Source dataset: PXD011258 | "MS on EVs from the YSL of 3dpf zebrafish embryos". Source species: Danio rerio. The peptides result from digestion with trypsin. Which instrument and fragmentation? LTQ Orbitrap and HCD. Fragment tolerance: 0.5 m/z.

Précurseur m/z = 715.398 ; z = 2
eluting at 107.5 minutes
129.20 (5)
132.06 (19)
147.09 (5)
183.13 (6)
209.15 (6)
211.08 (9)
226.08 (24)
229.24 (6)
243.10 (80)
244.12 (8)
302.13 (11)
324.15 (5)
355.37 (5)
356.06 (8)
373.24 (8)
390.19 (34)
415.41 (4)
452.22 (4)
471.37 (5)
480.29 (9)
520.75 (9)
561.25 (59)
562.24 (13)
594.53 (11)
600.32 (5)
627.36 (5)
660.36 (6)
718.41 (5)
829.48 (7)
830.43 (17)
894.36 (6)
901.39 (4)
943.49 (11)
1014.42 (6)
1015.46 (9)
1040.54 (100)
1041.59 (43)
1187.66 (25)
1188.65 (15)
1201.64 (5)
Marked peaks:
147.09: y1 +K
561.25: y5
660.36: y6 +V
830.43: y8 +LG
943.49: y9 +L
1040.54: y10 +P
520.75: y10 2+
1187.66: y11 +F
594.53: y11 2+
243.10: b2 +NQ
390.19: b3 +F
600.32: b5 +PL
129.20: y1-H2O
229.24: y2-NH3
226.08: b2-NH3
373.24: b3-NH3
562.24: y5 isotope
1041.59: y10 isotope
1188.65: y11 isotope
Proposed sequence: NQFPLLGVPMSVK (99%)
Elemental formula: C66H108N16O17S
Bonds covered: 7 of 12
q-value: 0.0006
From protein: Fatty-acid amide hydrolase 2-B (faah2b, Q05AM4)
Observed mass: 1428.781 Da